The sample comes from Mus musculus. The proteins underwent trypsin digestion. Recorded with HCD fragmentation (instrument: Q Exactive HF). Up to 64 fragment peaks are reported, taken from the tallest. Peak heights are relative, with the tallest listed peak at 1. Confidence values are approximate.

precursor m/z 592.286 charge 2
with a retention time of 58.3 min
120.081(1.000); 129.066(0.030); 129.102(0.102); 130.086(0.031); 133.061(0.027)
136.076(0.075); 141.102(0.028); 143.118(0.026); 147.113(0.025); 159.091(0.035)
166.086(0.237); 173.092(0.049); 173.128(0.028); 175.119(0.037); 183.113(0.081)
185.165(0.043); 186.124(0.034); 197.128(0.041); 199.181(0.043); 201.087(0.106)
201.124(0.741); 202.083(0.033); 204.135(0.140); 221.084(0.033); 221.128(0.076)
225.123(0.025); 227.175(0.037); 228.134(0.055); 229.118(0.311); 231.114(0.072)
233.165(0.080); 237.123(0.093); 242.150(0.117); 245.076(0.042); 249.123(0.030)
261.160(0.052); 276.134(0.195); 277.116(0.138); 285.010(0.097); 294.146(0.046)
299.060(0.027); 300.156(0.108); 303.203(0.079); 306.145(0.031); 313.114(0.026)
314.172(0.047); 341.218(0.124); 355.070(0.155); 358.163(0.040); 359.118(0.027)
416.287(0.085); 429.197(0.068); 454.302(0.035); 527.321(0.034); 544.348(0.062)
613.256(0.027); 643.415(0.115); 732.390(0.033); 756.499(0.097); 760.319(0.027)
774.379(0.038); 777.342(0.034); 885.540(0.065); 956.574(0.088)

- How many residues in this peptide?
  10 amino acid residues.

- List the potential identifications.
  LDENSAFLQF
ID confidence: near certain, 99%
Not ruled out: none found

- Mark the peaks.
  120.081 = immonium F, 201.124 = a2, 229.118 = b2, 166.086 = y1, 276.134 = y2-18, 277.116 = y2-17, 242.150 = internal LQ, 233.165 = internal FL-28, 261.160 = internal FL, 294.146 = y2, 245.076 = internal DE, 358.163 = b3, 777.342 = b7, 202.083 = internal NS, 306.145 = internal SAF, 359.118 = internal DEN, 760.319 = b7-17